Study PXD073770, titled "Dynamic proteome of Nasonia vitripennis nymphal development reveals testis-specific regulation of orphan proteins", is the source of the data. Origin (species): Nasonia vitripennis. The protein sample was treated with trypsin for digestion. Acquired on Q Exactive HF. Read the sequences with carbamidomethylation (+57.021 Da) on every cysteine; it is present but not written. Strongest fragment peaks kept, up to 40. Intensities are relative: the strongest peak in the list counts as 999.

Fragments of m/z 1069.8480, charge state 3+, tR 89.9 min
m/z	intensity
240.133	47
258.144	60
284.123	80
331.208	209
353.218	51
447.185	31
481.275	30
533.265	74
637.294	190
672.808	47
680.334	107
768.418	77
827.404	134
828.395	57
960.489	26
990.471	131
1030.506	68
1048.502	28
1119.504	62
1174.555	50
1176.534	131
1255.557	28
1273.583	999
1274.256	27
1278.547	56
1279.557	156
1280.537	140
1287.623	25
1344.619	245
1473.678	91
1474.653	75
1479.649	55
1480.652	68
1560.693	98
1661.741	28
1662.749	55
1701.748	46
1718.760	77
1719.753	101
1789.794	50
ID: GLSIGASTVMMGSLLAGTSEAPGEYFFSDGVR
Estimated confidence: 0.99
Molecular formula: C140H219N35O47S2
Theoretical neutral mass: 3206.5264 Da
Precursor mass error: -1.3 ppm
Bonds covered: 14 of 31
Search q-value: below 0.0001
Residues whose order the peaks leave open: G1-S3, I4-L15, S19-E20, S28-D29, G30-R32
Annotation: y11 = 1273.583; y12 = 1344.619; y3 = 331.208; y11(2+) = 637.294; y7 = 827.404; y10 = 1176.534; y8 = 990.471; y6 = 680.334; y16 13C = 1719.753; y14 = 1560.693; internal-PGE = 284.123; y16 = 1718.760; b9-H2O = 768.418; y5 = 533.265; b11-H2O = 1030.506; y9 = 1119.504; b3 = 258.144; y15 13C = 1662.749; b4-H2O = 353.218; b13-H2O = 1174.555; y17 = 1789.794; y12(2+) = 672.808; b3-H2O = 240.133; y16-NH3 = 1701.748; internal-PGEY = 447.185; b6-H2O = 481.275; y15 = 1661.741